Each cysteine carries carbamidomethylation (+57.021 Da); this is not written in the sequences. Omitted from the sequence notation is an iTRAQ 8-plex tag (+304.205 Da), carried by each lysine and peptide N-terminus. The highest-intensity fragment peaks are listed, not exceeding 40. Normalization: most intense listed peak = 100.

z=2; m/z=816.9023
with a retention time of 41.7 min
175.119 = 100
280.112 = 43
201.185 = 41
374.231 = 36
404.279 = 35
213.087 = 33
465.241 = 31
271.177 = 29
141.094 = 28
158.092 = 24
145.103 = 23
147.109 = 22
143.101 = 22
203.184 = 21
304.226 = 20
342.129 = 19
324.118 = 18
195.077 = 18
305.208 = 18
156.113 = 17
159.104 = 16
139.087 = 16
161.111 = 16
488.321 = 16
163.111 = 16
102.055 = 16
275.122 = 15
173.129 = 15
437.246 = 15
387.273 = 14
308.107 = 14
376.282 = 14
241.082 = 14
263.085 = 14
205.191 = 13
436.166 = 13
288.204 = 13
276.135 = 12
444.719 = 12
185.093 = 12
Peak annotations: y1 175.12; y2 288.20; y3 387.27; y4 488.32; b1 465.24; y1-NH3 158.09; y2-NH3 271.18; a1 437.25; imm(E) 102.06; whole tag 305.21
ID: CFQM[Oxidation]EETVLR, probability 99%
Modifications: oxidation on M4; Error: -3.3 ppm; Share of listed intensity explained: 31%; Bonds covered: 5 of 9; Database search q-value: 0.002

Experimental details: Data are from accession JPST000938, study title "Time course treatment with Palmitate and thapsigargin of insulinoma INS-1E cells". The sample material stems from Rattus rattus. Sample conditions: material: INS-1E insulinoma cells; strain: INS-1E. The peptides result from digestion with trypsin. Instrument used: LTQ Orbitrap Velos. Fragmentation used: HCD.